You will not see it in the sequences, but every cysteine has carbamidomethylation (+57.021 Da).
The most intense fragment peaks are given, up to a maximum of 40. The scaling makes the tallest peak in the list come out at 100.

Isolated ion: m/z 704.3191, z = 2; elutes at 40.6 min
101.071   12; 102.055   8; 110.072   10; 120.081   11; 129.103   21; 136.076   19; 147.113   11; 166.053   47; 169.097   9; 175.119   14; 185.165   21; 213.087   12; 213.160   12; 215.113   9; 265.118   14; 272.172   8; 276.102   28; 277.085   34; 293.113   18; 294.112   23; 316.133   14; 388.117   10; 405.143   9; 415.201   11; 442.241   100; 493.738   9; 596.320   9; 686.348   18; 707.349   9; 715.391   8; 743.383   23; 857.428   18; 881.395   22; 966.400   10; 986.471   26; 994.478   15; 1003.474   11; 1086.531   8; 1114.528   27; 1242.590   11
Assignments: 442.241 [b4], 166.053 [y1], 277.085 [y2-NH3], 276.102 [y2-H2O], 1114.528 [b10], 986.471 [b9], 294.112 [y2], 743.383 [b7], 857.428 [b8], 213.087 [internal-DP], 101.071 [immonium Q], 120.081 [immonium F], 1242.590 [b11], 966.400 [y8], 596.320 [b6], 493.738 [b9(2+)], 405.143 [y3-NH3], 715.391 [a7], 102.055 [immonium E], 1086.531 [a10]
First choice: GRLDPGFNEQQM(+15.99) [99%]
Modified residues: oxidation on M12
Formula: C58H90N18O21S
Monoisotopic mass: 1406.6249 Da
Bond coverage: 7 of 11
Protein match: Soluble NSF Attachment Protein (SNAP) Receptor (SNARE) (SNR4, D7G2Z0)
Measured neutral mass: 1406.624 Da
Specificity: one end was not made by the enzyme

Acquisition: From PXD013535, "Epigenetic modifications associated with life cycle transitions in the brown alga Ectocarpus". The sample comes from Ectocarpus siliculosus. Experimental condition: strain: Ec32; material: histones from isolated nuclei; extract: acid-extracted histones, SDS-PAGE gel band, protease digest. Proteolysis: trypsin. The measurements used Q Exactive HF-X as the mass spectrometer and HCD for fragmentation.